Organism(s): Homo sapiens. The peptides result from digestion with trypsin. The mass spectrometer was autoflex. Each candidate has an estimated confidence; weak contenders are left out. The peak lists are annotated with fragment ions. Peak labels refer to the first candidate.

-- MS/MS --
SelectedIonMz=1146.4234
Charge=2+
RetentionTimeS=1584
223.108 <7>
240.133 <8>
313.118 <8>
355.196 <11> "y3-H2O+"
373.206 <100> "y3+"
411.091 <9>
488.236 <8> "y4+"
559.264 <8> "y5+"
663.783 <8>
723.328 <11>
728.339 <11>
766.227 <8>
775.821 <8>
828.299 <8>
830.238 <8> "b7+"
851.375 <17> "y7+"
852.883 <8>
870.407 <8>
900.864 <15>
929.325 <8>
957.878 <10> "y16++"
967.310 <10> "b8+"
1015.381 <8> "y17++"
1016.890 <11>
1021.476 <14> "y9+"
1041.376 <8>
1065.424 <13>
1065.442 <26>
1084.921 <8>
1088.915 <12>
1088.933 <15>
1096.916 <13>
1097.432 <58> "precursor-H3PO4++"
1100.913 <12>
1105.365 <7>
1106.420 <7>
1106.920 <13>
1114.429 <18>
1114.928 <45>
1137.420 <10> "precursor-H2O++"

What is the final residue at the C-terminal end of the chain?
Lysine, i.e. K.

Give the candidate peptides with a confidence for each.
1. M(ox)DDDSYSHHS(ph)GLEYADPEK [probable]
2. M(ox)DDDSYS(ph)HHSGLEYADPEK [unlikely]
Localization is not certain.